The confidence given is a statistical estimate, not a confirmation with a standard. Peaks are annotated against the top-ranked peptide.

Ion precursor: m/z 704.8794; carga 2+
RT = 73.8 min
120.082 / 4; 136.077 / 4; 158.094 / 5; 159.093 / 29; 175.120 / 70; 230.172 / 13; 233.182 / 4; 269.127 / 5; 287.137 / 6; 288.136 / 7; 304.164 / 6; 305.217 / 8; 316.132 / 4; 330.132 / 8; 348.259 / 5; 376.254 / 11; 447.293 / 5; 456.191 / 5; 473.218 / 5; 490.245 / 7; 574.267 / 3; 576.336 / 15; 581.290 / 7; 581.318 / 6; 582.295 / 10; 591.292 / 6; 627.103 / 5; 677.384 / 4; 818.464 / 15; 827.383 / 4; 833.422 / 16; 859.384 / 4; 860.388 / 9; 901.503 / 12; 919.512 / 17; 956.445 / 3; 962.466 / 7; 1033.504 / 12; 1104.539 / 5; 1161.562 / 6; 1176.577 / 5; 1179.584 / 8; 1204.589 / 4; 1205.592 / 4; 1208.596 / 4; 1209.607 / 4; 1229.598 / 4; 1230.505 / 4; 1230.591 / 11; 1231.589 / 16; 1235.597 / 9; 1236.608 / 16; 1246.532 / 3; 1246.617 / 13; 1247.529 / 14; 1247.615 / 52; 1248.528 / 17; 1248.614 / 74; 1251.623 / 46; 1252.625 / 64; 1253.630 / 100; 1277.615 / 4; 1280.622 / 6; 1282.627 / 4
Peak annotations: 175.120 (y_1); 304.164 (y_2); 490.245 (y_3); 591.292 (y_4); 833.422 (y_6); 962.466 (y_7); 1033.504 (y_8); 376.254 (b_1); 447.293 (b_2); 576.336 (b_3); 818.464 (b_5); 919.512 (b_6); 158.094 (y_1-NH3); 287.137 (y_2-NH3); 473.218 (y_3-NH3); 574.267 (y_4-NH3); 901.503 (b_6-H2O); 348.259 (a_1); 330.132 (internal-AEE); 159.093 (imm. W); 305.217 (intact tag)
Putative IDs:
1) (tmtpro)-AAEELTWER - 99%
PTMs: a TMTpro tag on the N-terminus
Molecular formula: C56[13C]7H98N14[15N]2O20
Theoretical neutral mass: 1407.7319 Da
Explained intensity: 31%
Backbone bonds with an ion: 7 of 8
Species: Mus musculus
Neutral mass: 1407.744 Da
Stretches of unproven order: E4-L5

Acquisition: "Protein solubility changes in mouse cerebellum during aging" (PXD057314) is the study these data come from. Organism(s): Mus musculus. Experimental condition: run type: fraction series; material: cerebellum; fraction: 42. The digestion used trypsin. MS/MS on Orbitrap Exploris 480, fragmentation by HCD.